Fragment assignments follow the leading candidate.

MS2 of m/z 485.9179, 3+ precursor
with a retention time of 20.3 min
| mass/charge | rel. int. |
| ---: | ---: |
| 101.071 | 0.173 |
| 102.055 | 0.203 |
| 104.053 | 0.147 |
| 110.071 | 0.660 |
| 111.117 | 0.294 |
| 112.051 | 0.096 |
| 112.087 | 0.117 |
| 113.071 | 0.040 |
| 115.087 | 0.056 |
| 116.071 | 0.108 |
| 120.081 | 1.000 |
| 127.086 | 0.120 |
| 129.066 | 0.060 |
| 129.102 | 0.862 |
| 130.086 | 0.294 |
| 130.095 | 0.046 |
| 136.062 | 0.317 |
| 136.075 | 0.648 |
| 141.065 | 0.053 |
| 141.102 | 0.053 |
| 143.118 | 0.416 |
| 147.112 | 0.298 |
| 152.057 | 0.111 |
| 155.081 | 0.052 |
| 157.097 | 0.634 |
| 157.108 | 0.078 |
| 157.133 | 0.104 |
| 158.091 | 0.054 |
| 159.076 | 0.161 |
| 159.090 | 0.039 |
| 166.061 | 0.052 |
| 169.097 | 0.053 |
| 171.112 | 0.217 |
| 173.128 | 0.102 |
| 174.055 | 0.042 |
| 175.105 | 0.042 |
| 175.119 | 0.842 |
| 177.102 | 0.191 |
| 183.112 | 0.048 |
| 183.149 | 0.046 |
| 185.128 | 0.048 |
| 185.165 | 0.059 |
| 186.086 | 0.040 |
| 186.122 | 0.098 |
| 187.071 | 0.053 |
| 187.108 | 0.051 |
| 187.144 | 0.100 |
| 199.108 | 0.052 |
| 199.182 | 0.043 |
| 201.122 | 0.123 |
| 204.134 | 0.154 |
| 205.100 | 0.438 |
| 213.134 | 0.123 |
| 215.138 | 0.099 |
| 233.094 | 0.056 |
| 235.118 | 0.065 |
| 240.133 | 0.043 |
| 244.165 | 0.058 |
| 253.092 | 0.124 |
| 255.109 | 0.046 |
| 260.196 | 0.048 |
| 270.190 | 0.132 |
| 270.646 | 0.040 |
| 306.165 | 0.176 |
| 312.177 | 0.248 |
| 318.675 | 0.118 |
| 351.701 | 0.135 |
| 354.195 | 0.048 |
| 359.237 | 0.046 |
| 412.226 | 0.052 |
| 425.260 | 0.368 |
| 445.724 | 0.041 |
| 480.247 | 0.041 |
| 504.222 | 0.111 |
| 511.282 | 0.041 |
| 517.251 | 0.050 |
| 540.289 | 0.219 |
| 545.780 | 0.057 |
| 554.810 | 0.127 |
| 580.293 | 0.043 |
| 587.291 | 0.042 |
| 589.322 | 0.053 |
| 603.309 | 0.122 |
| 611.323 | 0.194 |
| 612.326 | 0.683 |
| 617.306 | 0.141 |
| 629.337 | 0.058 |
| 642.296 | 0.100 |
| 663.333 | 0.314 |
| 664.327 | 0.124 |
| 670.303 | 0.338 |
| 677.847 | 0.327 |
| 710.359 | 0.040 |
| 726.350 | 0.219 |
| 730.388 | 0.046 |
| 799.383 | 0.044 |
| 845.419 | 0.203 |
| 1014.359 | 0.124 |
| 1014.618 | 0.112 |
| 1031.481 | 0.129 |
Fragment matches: 104.053 [imm. M] | 110.071 [imm. H] | 112.087 [imm. R-NH3] | 157.108 [y1-H2O] | 158.091 [y1-NH3] | 175.119 [y1] | 205.100 [a2] | 213.134 [y3^2+] | 233.094 [b2] | 270.646 [y4^2+] | 306.165 [y5^2+] | 312.177 [y2] | 425.260 [y3] | 504.222 [b4] | 540.289 [y4] | 554.810 [y9^2+] | 611.323 [y5] | 612.326 [y10^2+] | 617.306 [b5] | 677.847 [y11^2+] | 726.350 [y6] | 730.388 [b6] | 845.419 [b7] | 1031.481 [b9]
Putative peptide: TMDRLLDADLHR
Match confidence: very high
Molecular formula: C60H102N20O20S
Monoisotopic mass: 1454.7300 Da
Share of listed intensity explained: 35%
Backbone bonds with an ion: 11 of 11
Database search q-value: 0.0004
Source protein: Glutathione-regulated potassium-efflux system protein kefB (kefB, A0A0H3C409)
Location: 593-604
Taxon: Caulobacter vibrioides
Measured neutral mass: 1454.732 Da
Order taken from the database: none

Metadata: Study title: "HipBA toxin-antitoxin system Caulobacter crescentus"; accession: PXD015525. Species: Caulobacter vibrioides NA1000. The sample: strain: NA1000; material: cells; genotype: wild type; time: exponential phase; medium: PYE; extract: SCX fraction, IMAC phosphopeptide enrichment. The enzyme used for digestion was trypsin. Mass spectrometer: Q Exactive. Fragmentation method: HCD.